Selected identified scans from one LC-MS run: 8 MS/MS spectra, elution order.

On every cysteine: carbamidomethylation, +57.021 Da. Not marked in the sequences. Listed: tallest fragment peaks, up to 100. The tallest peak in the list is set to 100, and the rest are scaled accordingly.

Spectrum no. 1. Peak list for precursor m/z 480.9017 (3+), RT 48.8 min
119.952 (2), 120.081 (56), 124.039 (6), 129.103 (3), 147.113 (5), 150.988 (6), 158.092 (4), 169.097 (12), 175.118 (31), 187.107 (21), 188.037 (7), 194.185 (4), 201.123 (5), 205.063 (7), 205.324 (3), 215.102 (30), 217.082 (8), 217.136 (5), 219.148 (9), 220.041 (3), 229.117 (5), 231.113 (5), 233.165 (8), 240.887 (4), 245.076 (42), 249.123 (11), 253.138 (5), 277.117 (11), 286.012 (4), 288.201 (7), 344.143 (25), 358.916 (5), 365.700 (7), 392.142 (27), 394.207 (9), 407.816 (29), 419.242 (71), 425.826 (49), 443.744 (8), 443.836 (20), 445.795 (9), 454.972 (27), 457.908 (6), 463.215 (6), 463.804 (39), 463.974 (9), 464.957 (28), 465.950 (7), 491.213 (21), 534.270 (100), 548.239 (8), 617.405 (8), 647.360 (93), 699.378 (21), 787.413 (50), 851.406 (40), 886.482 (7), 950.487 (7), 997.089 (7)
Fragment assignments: 175.12 y1, 288.20 y2, 419.24 y3, 534.27 y4, 647.36 y5, 851.41 y7, 950.49 y8, 215.10 b2, 344.14 b3, 491.21 b4, 158.09 y1-NH3, 787.41 y7-CH4SO, 886.48 y8-CH4SO, 187.11 a2, 463.22 a4, 201.12 int LD-CO, 205.06 int GM[Oxidation], 217.08 int DE-CO, 229.12 int LD, 245.08 int DE, 249.12 int EF-CO, 277.12 int EF, 392.14 int DEF, 120.08 F immonium
Top candidate: VDEFVGM[Oxidation]LDMLR
Confidence: confident, 99%
Lower-ranked matches: none
Precursor error: +3.0 ppm | Share of listed intensity explained: 64% | Residues the ladder does not order: V1-D2, G6-M7

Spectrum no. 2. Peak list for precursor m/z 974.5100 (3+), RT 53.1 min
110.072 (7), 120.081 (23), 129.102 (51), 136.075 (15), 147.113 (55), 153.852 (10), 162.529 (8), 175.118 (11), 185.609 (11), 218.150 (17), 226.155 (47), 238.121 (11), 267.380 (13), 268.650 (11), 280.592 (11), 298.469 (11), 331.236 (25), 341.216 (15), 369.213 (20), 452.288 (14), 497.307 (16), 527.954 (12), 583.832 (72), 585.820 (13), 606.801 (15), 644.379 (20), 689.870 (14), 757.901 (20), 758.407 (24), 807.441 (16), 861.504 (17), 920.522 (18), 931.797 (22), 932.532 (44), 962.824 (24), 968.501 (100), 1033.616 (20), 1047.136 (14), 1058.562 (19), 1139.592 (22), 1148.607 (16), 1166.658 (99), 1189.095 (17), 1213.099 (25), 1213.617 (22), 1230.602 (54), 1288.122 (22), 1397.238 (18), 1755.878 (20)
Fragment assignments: 147.11 y1, 218.15 y2, 331.24 y3, 861.50 y8, 932.53 y9, 1166.66 y11, 583.83 y11²⁺, 757.90 y14²⁺, 226.16 b2, 497.31 b5, 644.38 b6, 807.44 b7, 920.52 b8, 1033.62 b9, 129.10 y1-H2O, 1755.88 y16-NH3, 1230.60 b22-NH3²⁺, 968.50 p-NH3³⁺, 369.21 int PTGL, 110.07 H immonium, 120.08 F immonium, 136.08 Y immonium, 758.41 y14²⁺ iso1
Top candidate: KPTGLFYLLDEESNFPHATSQTLLAK isolated at M+1
Confidence: probable, 85%
Lower-ranked matches: none
Share of listed intensity explained: 67% | Residues the ladder does not order: K1-P2, T3-L5, D10-E12, S13-F15, P16-H17, T19-L23

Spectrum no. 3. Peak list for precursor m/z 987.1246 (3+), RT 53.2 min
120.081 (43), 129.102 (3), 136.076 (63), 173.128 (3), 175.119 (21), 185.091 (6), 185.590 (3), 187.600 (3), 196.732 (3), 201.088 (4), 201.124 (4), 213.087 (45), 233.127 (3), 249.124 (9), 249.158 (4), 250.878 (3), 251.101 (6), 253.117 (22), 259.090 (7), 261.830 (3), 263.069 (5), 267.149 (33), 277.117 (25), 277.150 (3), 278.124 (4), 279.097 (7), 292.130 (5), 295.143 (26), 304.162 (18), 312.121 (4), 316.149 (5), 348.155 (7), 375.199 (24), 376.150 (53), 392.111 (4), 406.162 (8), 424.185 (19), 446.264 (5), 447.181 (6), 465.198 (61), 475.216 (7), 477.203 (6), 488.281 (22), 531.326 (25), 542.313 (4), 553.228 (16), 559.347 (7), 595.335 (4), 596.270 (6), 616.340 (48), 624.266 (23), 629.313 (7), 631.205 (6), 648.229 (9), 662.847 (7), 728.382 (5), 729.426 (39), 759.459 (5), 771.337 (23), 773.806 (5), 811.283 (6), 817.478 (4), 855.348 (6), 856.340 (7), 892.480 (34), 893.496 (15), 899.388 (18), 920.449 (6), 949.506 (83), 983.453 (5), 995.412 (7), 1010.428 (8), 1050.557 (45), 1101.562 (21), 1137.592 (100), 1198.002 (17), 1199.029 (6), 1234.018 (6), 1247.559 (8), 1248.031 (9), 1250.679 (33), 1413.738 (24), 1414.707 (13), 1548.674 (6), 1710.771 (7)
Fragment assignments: 175.12 y1, 304.16 y2, 375.20 y3, 488.28 y4, 616.34 y5, 729.43 y6, 892.48 y7, 949.51 y8, 1050.56 y9, 1137.59 y10, 1250.68 y11, 1413.74 y12, 295.14 b2, 424.19 b3, 553.23 b4, 624.27 b5, 771.34 b6, 899.39 b7, 1010.43 b8-NH3, 267.15 a2, 596.27 a5, 173.13 int LS-CO, 201.09 int EA, 201.12 int LS, 249.12 int FE-CO, 259.09 int EE, 263.07 int DM[Oxidation], 277.12 int FE, 292.13 int QY, 348.16 int EAF, 392.11 int DM[Oxidation]E, 406.16 int FEE, 120.08 F immonium, 136.08 Y immonium
Top candidate: FFEEAFQQDM[Oxidation]EQYLSTGYLQIAER
Confidence: confident, 99%
Lower-ranked matches: none
Precursor error: +4.7 ppm | Share of listed intensity explained: 63% | Residues the ladder does not order: Q8-Q12

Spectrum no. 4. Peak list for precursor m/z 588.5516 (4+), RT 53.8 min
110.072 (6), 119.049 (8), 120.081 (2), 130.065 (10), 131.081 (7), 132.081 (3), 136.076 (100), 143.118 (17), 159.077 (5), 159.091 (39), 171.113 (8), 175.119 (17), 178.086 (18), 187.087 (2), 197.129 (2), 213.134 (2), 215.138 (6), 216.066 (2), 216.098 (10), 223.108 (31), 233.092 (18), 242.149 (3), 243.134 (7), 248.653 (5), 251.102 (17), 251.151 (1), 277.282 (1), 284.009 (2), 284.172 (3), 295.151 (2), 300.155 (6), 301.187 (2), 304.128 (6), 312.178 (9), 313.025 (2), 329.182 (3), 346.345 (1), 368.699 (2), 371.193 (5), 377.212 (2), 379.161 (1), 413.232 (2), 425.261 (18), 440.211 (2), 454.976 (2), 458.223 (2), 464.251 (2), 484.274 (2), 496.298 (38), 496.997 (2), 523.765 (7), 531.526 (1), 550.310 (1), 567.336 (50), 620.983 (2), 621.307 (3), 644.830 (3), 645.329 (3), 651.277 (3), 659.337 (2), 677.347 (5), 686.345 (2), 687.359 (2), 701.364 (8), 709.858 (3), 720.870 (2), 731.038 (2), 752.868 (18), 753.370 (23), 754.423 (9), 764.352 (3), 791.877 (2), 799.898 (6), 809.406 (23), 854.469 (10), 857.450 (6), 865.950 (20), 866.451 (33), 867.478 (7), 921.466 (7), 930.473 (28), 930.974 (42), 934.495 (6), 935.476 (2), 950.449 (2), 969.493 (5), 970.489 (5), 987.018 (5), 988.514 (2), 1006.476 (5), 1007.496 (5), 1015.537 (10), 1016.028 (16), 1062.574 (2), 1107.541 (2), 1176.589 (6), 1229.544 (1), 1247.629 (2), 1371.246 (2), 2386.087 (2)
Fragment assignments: 175.12 y1, 312.18 y2, 425.26 y3, 213.13 y3²⁺, 496.30 y4, 248.65 y4²⁺, 567.34 y5, 284.17 y5²⁺, 377.21 y6²⁺, 854.47 y7, 969.49 y8, 752.87 y12²⁺, 809.41 y13²⁺, 865.95 y14²⁺, 930.47 y15²⁺, 987.02 y16²⁺, 1015.54 y17²⁺, 677.35 y17³⁺, 251.10 b2, 379.16 b4, 934.50 b9, 799.90 b14²⁺, 295.15 y2-NH3, 550.31 y5-NH3, 368.70 y6-NH3²⁺, 921.47 y15-H2O²⁺, 233.09 b2-H2O, 304.13 b3-H2O, 223.11 a2, 131.08 int SA-CO, 143.12 int GL-CO, 159.08 int SA, 171.11 int GL, 215.14 int LE-CO, 216.10 int SAG, 242.15 int AGL, 243.13 int LE, 251.15 int LH, 300.16 int GLE, 329.18 int SAGL, 371.19 int AGLE, 110.07 H immonium, 136.08 Y immonium, 159.09 W immonium, 753.37 y12²⁺ iso1, 866.45 y14²⁺ iso1, 930.97 y15²⁺ iso1, 970.49 y8 iso1
Top candidate: YSAGLELLSRYEDTWAALHR
Confidence: confident, 99%
Lower-ranked matches: none
Precursor error: +2.8 ppm | Share of listed intensity explained: 79% | Residues the ladder does not order: Y1-S2, R10-E12

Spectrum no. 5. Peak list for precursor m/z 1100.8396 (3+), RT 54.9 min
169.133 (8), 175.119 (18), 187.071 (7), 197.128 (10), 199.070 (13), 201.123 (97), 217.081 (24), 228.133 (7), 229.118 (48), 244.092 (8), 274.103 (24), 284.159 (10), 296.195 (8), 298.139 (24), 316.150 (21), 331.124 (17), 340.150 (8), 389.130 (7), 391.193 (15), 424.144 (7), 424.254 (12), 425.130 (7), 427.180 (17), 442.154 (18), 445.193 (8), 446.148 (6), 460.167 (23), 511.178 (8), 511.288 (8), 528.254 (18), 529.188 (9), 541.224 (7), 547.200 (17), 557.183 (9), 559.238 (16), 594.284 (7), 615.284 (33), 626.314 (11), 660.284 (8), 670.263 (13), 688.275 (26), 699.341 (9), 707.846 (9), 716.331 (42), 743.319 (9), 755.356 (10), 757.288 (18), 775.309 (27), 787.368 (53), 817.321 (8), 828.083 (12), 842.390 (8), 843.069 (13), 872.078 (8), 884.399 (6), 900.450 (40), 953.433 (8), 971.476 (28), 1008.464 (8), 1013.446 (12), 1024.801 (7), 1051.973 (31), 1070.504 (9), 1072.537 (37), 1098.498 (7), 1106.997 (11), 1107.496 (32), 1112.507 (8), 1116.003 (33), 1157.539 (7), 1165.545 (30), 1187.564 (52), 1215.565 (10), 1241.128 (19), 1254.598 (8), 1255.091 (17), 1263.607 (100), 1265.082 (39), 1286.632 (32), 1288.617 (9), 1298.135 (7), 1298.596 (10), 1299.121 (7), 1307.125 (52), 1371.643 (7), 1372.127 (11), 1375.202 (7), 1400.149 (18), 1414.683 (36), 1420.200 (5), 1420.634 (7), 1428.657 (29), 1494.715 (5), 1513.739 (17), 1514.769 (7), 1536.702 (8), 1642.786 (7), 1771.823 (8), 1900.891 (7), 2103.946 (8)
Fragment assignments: 175.12 y1, 391.19 y3, 528.25 y4, 615.28 y5, 716.33 y6, 787.37 y7, 900.45 y8, 971.48 y9, 1072.54 y10, 1187.56 y11, 594.28 y11²⁺, 1286.63 y12, 1414.68 y13, 707.85 y13²⁺, 1513.74 y14, 1642.79 y15, 1771.82 y16, 1900.89 y17, 1008.46 y18²⁺, 1051.97 y19²⁺, 1116.00 y20²⁺, 1165.55 y21²⁺, 1263.61 y23²⁺, 1307.13 y24²⁺, 1371.64 y25²⁺, 1400.15 y26²⁺, 1428.66 y27²⁺, 1536.70 y29²⁺, 1024.80 y29³⁺, 229.12 b2, 316.15 b3, 445.19 b4, 559.24 b6, 688.28 b7, 775.31 b8, 1070.50 b11, 699.34 y13-NH3²⁺, 1107.00 y20-H2O²⁺, 1107.50 y20-NH3²⁺, 1254.60 y23-H2O²⁺, 1255.09 y23-NH3²⁺, 1298.60 y24-NH3²⁺, 298.14 b3-H2O, 427.18 b4-H2O, 541.22 b6-H2O, 670.26 b7-H2O, 757.29 b8-H2O, 953.43 b10-H2O, 201.12 a2, 660.28 a7, 169.13 int PV-CO, 187.07 int EG, 197.13 int PV, 199.07 int SE-H2O, 217.08 int SE, 228.13 int VQ, 244.09 int EGG, 274.10 int SEG, 284.16 int SPV, 296.20 int PVV, 331.12 int QSD, 424.25 int PVVQ, 460.17 int QSDE, 511.29 int PVVQS, 626.31 int PVVQSD
Top candidate: DISEGGESPVVQSDEEEVQVDTALATSHTDR
Confidence: confident, 99%
Lower-ranked matches: none
Precursor error: +1.7 ppm | Share of listed intensity explained: 80% | Residues the ladder does not order: D1-I2, P9-V10, T29-D30

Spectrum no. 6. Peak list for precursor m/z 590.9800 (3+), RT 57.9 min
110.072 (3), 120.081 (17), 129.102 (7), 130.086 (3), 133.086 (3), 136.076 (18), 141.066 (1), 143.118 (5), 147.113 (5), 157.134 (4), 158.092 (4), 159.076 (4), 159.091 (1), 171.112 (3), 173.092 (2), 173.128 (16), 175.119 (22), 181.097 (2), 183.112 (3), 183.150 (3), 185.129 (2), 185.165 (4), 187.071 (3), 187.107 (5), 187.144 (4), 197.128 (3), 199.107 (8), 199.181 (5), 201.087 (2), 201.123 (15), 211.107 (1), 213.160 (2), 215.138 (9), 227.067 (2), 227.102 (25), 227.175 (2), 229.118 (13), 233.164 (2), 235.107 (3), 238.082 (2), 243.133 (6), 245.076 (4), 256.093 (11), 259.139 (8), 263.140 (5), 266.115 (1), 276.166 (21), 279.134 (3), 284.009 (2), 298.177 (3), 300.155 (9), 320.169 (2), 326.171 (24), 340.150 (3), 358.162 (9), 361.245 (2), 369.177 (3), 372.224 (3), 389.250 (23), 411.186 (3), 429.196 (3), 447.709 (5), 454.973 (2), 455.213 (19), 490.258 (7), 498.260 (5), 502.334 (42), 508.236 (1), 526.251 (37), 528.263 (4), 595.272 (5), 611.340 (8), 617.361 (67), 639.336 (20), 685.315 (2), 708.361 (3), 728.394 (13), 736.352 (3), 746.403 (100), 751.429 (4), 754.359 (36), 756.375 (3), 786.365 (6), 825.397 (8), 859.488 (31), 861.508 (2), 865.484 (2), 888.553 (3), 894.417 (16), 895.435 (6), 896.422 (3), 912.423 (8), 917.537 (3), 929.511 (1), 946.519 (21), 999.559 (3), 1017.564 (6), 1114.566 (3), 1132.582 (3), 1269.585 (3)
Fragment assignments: 175.12 y1, 276.17 y2, 389.25 y3, 502.33 y4, 617.36 y5, 746.40 y6, 859.49 y7, 946.52 y8, 1017.56 y9, 1132.58 y10, 227.10 b2, 326.17 b3, 455.21 b4, 526.25 b5, 639.34 b6, 754.36 b7, 825.40 b8, 912.42 b9, 1269.59 b12, 158.09 y1-NH3, 259.14 y2-NH3, 372.22 y3-NH3, 728.39 y6-H2O, 1114.57 y10-H2O, 508.24 b5-H2O, 736.35 b7-H2O, 894.42 b9-H2O, 199.11 a2, 298.18 a3, 611.34 a6, 141.07 int AS-H2O, 157.13 int AL-CO, 159.08 int AS, 173.09 int EA-CO, 173.13 int SL-CO, 183.11 int SL-H2O, 185.13 int AL, 187.07 int DA, 187.14 int LT-CO, 197.13 int LT-H2O, 199.18 int LL-CO, 201.09 int EA, 201.12 int SL, 211.11 int EV-H2O, 215.14 int LT, 227.07 int ED-H2O, 227.18 int LL, 229.12 int EV, 243.13 int LE, 245.08 int ED, 300.16 int VEA, 340.15 int EVE-H2O, 358.16 int EVE, 429.20 int EVEA
Top candidate: PEVEALDASLEDLLTR
Confidence: probable, 90%
Lower-ranked matches: none
Precursor error: +7.6 ppm | Share of listed intensity explained: 79% | Residues the ladder does not order: P1-E2

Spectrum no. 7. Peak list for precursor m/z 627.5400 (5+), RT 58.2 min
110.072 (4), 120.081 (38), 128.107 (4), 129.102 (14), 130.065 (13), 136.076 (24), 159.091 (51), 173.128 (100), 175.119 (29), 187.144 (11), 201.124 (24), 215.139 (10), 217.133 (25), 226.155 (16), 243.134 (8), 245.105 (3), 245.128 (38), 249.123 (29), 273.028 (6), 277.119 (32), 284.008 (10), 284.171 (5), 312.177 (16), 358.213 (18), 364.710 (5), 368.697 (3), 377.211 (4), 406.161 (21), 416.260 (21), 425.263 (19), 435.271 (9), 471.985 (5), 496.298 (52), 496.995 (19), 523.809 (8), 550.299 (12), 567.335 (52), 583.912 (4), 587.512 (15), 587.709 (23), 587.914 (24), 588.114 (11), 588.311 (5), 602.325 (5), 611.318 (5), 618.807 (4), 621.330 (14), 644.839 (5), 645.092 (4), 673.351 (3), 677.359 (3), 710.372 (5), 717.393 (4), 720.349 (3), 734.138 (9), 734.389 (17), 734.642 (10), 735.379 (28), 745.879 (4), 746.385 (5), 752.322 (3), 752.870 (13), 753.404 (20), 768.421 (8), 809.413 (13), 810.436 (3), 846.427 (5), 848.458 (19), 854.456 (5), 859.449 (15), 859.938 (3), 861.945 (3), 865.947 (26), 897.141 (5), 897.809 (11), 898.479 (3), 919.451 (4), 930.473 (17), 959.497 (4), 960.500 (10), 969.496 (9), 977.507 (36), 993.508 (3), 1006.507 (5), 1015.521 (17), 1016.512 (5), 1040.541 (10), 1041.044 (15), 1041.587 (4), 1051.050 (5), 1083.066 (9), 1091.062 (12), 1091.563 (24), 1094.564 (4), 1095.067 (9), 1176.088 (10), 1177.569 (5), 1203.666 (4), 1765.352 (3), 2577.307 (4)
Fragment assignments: 175.12 y1, 312.18 y2, 425.26 y3, 496.30 y4, 567.34 y5, 284.17 y5²⁺, 753.40 y6, 377.21 y6²⁺, 854.46 y7, 969.50 y8, 752.87 y12²⁺, 809.41 y13²⁺, 865.95 y14²⁺, 930.47 y15²⁺, 1015.52 y17²⁺, 677.36 y17³⁺, 1051.05 y18²⁺, 1094.56 y19²⁺, 1176.09 y20²⁺, 859.45 y22³⁺, 897.14 y23³⁺, 587.51 y25⁵⁺, 201.12 b2, 1083.07 b19²⁺, 550.30 y5-NH3, 368.70 y6-NH3²⁺, 1006.51 y17-H2O²⁺, 173.13 a2, 215.14 int LE-CO, 217.13 int PF-CO, 226.16 int PK, 243.13 int LE, 245.13 int PF, 358.21 int PFL, 110.07 H immonium, 120.08 F immonium, 136.08 Y immonium, 159.09 W immonium, 587.71 y25⁵⁺ iso1, 587.91 y25⁵⁺ iso2, 588.11 y25⁵⁺ iso3, 1095.07 y19²⁺ iso1
Top candidate: TVPFLPKYSAGLELLSRYEDTWAALHR
Confidence: probable, 90%
Lower-ranked matches: none
Precursor error: +7.6 ppm | Share of listed intensity explained: 60% | Residues the ladder does not order: T1-V2, P3-F4, P6-K7, G11-L12, S16-E19

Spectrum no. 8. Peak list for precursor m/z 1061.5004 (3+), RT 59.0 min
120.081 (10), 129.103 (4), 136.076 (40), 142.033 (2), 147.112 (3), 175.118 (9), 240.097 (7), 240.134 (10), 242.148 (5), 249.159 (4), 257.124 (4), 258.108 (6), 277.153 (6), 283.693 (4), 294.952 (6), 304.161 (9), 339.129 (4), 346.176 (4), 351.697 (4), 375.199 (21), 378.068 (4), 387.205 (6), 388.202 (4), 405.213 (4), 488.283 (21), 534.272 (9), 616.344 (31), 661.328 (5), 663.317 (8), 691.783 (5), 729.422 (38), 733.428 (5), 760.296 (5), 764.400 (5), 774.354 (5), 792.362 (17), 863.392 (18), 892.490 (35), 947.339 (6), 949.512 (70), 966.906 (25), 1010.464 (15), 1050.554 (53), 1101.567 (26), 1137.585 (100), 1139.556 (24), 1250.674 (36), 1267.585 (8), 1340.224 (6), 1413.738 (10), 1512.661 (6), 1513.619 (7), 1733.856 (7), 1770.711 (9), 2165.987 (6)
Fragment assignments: 175.12 y1, 304.16 y2, 375.20 y3, 488.28 y4, 616.34 y5, 729.42 y6, 892.49 y7, 949.51 y8, 1050.55 y9, 1137.59 y10, 1250.67 y11, 1413.74 y12, 240.13 b2, 387.21 b3, 534.27 b4, 663.32 b5, 792.36 b6, 863.39 b7, 1010.46 b8, 1512.66 b12, 966.91 b15²⁺, 774.35 b6-H2O, 240.10 int EQ-H2O, 242.15 int LQ, 249.16 int YL-CO, 257.12 int QQ, 258.11 int EQ, 277.15 int YL, 405.21 int QYL, 120.08 F immonium, 136.08 Y immonium
Top candidate: [Gln->pyro-Glu]-QKFFEEAFQQDMEQYLSTGYLQIAER
Confidence: confident, 99%
Lower-ranked matches: none
Precursor error: +2.9 ppm | Share of listed intensity explained: 80% | Residues the ladder does not order: Q1-K2, Q9-M12, E13-Q14

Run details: This one is from Homo sapiens. The sample was digested using trypsin. Fragmentation was done with HCD.